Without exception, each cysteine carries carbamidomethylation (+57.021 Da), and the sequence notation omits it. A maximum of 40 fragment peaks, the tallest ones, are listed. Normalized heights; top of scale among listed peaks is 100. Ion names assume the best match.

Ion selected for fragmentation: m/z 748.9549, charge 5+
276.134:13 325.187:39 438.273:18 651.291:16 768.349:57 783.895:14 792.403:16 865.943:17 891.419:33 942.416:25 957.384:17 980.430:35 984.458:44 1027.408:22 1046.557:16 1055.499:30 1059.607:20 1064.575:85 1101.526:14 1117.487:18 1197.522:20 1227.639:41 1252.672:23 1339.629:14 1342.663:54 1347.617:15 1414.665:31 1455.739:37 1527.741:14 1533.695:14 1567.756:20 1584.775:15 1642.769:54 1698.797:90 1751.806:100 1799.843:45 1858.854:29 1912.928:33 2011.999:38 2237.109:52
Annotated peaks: 768.349 (y7+), 1101.526 (y10+ +YGI), 1751.806 (y16+), 1414.665 (b14+), 1527.741 (b15+ +L), 1642.769 (b16+ +D), 1339.629 (b13-H2O+), 1858.854 (b18-H2O+), 651.291 (int. PGMEHV)
Proposed peptides:
  THSDSKPYGPTSVGLDFSLPGMEHVYGIPEHADSL [tentative, 60%]
Observed mass: 3739.738 Da

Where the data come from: The sample was sourced from Mus musculus. The peptides come from proteins digested with trypsin. The measurements were made on timsTOF. Note that fragments of known charge are reported as if singly charged.